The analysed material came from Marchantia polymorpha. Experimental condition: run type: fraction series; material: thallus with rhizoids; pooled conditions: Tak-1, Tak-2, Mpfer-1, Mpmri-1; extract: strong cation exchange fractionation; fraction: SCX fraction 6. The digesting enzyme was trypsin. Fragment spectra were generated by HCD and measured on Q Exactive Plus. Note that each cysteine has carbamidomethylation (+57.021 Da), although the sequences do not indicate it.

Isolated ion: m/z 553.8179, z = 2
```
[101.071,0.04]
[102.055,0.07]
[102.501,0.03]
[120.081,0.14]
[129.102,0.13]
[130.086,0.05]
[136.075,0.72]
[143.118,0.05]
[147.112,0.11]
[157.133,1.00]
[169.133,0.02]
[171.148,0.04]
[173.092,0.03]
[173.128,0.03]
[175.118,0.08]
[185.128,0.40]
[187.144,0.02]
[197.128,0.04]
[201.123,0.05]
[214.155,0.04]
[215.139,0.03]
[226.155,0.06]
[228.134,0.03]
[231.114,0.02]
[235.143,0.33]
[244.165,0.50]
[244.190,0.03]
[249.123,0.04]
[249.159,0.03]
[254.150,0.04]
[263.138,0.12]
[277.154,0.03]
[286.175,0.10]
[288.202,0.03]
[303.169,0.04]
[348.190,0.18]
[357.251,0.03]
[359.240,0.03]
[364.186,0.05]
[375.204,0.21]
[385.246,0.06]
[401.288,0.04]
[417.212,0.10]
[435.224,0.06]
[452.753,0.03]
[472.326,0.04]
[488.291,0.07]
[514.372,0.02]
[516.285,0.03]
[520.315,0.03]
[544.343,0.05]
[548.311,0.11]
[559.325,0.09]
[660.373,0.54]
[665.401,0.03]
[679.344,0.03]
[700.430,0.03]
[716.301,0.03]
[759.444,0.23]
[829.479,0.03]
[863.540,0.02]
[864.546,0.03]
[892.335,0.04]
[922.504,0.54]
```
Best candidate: AIYVTAIMPK, probability 99%
Elemental formula: C52H87N11O13S
Precursor error: +0.6 ppm
Explained intensity: 80%
Bonds covered: 8 of 9
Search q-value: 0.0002
Order not shown by the fragments: A1-I2
Assignments: 147.112 (y1) | 244.165 (y2) | 375.204 (y3) | 488.291 (y4) | 559.325 (y5) | 660.373 (y6) | 759.444 (y7) | 922.504 (y8) | 185.128 (b2) | 348.190 (b3) | 548.311 (b5) | 129.102 (y1-H2O) | 130.086 (y1-NH3) | 226.155 (y2-H2O) | 452.753 (y8-H2O++) | 157.133 (a2) | 520.315 (a5) | 173.092 (internal-TA) | 173.128 (internal-VT-CO) | 201.123 (internal-VT) | 235.143 (internal-YV-CO) | 249.159 (internal-IY-CO) | 263.138 (internal-YV) | 277.154 (internal-IY) | 286.175 (internal-TAI) | 364.186 (internal-YVT) | 385.246 (internal-VTAI) | 435.224 (internal-YVTA) | 136.075 (imm Y)